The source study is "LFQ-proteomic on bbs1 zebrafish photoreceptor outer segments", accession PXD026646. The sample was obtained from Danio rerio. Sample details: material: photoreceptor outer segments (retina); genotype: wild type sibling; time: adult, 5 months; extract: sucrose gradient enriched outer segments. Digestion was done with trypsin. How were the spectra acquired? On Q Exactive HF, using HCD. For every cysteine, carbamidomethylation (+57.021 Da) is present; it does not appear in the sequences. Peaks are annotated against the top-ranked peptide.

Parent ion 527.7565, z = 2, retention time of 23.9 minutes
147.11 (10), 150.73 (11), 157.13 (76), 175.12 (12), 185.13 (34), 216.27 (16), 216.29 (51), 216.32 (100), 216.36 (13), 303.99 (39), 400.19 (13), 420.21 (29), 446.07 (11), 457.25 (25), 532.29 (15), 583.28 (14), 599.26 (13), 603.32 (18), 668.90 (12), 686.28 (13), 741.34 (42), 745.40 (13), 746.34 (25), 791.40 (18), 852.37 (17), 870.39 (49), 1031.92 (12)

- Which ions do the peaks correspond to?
  147.11 [y1] | 157.13 [a2] | 185.13 [b2] | 420.21 [y4] | 583.28 [y5] | 741.34 [y7] | 852.37 [y8-18] | 870.39 [y8]

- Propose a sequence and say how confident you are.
  1) ALESAYGSEK (almost certain, 99%)

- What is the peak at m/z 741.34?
  Ion y7 is the peak at m/z 741.34: the last 7 residues (SAYGSEK), charge 1+.

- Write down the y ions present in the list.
  y1, y4, y5, y7 and y8.